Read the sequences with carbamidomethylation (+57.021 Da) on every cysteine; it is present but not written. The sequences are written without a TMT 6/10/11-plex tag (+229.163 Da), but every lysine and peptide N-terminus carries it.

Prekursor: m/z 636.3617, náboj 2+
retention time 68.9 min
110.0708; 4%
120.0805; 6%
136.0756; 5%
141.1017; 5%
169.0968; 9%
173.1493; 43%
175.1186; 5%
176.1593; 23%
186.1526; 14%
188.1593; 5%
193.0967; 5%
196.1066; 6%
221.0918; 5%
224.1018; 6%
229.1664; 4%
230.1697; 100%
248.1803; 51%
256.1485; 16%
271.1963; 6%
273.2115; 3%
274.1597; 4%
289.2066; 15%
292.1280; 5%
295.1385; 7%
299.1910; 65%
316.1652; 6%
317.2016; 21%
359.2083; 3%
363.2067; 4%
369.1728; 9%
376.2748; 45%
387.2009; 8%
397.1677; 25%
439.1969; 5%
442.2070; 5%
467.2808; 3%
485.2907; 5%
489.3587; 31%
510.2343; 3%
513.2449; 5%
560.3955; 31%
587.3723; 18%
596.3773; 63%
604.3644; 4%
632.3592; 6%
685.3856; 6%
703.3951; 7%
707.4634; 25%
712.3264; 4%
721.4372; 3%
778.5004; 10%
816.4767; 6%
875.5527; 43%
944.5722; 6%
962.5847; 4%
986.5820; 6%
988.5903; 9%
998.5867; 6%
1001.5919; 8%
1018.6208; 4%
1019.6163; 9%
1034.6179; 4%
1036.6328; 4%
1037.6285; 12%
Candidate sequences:
  S[Phospho]PAFALK, 99%
Modified residues: phosphorylation on S1
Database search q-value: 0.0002
Taxon: Homo sapiens
Residues the ladder does not order: none
Labelled peaks: {"230.17": "tag ion", "376.27": "y1+", "875.55": "y6+", "489.36": "y2+", "560.40": "y3+", "397.17": "b1+", "707.46": "y4+", "587.37": "p-H3PO4++", "778.50": "y5+", "369.17": "a1+", "387.20": "PAFA internal", "316.17": "PAF internal", "685.39": "b5-H3PO4+", "120.08": "immonium F", "712.33": "b4+", "467.28": "b3-H3PO4+"}

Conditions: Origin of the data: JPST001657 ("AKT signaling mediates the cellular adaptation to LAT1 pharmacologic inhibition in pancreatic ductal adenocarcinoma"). Origin (species): Homo sapiens. The digestion used trypsin. Source instrument: Q Exactive.